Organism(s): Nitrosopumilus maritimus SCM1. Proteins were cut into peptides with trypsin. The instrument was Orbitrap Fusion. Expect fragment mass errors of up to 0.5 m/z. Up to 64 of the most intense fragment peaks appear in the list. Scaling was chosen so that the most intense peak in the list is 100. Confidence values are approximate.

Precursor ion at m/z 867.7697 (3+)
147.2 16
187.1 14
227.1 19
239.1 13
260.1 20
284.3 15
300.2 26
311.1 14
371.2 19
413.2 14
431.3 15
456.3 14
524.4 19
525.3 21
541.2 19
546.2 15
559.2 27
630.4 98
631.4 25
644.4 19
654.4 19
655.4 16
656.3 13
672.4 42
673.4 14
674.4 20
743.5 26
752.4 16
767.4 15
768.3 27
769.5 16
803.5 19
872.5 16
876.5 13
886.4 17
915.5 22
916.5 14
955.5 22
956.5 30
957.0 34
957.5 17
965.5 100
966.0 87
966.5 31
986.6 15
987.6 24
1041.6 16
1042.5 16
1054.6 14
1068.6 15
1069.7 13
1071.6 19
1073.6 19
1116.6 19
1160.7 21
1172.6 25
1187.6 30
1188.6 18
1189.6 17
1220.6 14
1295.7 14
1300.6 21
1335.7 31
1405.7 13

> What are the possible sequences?
EGIMQIPPTTQGTSSSNEIPSWIK
Confidence: high

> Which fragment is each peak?
965.5: y(18)++, 630.4: y(5)+, 672.4: b(6)+, 559.2: b(5)+, 300.2: b(3)+, 743.5: y(6)+, 631.4: y(5)+ isotope, 1160.7: y(10)+, 260.1: y(2)+, 1073.6: y(9)+, 644.4: a(6)+, 541.2: b(5)-H2O+, 654.4: b(6)-H2O+, 147.2: y(1)+, 752.4: b(7)-NH3+, 872.5: y(7)+, 767.4: y(14)++, 431.3: b(4)+, 1068.6: b(10)+, 986.6: y(8)+, 187.1: b(2)+, 673.4: b(6)+ isotope, 413.2: b(4)-H2O+, 1405.7: y(13)+

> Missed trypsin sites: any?
No, none.

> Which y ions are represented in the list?
y1, y2, y5, y6, y7, y8, y9, y10, y13, y14 and y18.

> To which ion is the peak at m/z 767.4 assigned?
m/z 767.4 corresponds to y(14)++, i.e. the last 14 residues (QGTSSSNEIPSWIK), charge 2+.

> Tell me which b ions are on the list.
b2, b3, b4, b5, b6 and b10.